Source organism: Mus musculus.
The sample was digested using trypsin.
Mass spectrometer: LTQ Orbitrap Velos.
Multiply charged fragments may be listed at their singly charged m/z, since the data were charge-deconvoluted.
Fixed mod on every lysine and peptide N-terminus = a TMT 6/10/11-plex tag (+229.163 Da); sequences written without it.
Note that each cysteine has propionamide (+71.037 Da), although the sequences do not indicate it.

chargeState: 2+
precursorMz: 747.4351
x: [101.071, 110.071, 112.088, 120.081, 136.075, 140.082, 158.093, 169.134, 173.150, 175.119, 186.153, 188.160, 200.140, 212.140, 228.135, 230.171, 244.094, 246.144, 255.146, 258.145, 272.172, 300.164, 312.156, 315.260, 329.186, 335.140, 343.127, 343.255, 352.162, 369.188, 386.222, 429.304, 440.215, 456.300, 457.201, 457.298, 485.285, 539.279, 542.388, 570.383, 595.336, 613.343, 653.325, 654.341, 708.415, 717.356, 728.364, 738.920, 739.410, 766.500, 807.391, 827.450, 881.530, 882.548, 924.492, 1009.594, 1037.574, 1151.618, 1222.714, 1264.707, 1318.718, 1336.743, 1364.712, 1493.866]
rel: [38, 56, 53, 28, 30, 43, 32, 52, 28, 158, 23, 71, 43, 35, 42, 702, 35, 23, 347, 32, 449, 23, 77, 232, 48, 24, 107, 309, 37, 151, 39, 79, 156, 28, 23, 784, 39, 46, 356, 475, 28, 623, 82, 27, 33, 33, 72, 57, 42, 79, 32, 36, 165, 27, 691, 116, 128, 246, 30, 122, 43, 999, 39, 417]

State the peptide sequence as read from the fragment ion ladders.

Precursor at m/z 747.4351 and 2+, hence neutral mass 1492.856 Da.

y ladder from the C-terminus, baseline water + proton = 19.018:
y1 175.119: +156.101 = R
y2 272.172: +97.053 = P
y4 485.285: +213.113 = a gap consistent with G + R, or N + V
y5 613.343: +128.058 = Q
y6 728.364: +115.021 = a mass that would fit D
y8 924.492: +196.128 = a gap consistent with P + V
y9 1037.574: +113.082 = L/I
y10 1151.618: +114.044 = N
Last y ion to MH+: 342.24 = L/I with the terminal +229.16

b series | from N-terminus | start H+ (1.007):
b1 343.255: +342.248 = L/I with the terminal +229.16
b2 457.298: +114.043 = N
b3 570.383: +113.085 = L/I
b5 766.500: +196.117 = a gap consistent with P + V
b6 881.530: +115.030 = a mass that would fit D
b7 1009.594: +128.064 = Q
b9 1222.714: +213.120 = a gap consistent with G + R, or N + V
Interval from the last b ion to the full peptide (MH+ less H2O): 253.14 = a gap consistent with P + R

Partial sequence: LNL(196.117 Da)(115.030 Da)Q(213.120 Da)PR. I and L are not distinguished.

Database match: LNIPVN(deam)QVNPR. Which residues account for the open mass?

PV weighs 196.121, for the gap of 196.117.
N(deam) weighs 115.027, for the gap of 115.030.
VN weighs 213.111, for the gap of 213.120.
The peptide's calculated mass is 1492.856 Da.

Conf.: confident, 99%
Annotated peaks:
y1: 175.119
y2: 272.172
y4: 485.285
y5: 613.343
y6: 728.364
y8: 924.492
y9: 1037.574
y10: 1151.618
b1: 343.255
b2: 457.298
b3: 570.383
b5: 766.500
b6: 881.530
b7: 1009.594
b9: 1222.714
y1-NH3: 158.093
y2-NH3: 255.146
y3-NH3: 369.188
a1: 315.260
a2: 429.304
a3: 542.388
parent-NH3++: 738.920
parent: 1493.866
int(NI-CO): 200.140
int(NI): 228.135
int(N(deam)Q): 244.094
int(PVN(deam)): 312.156
int(PVN(deam)Q): 440.215
int(PVN(deam)QVN): 653.325
Imm-Q: 101.071
Imm-R-NH3: 112.088
cleaved tag: 230.171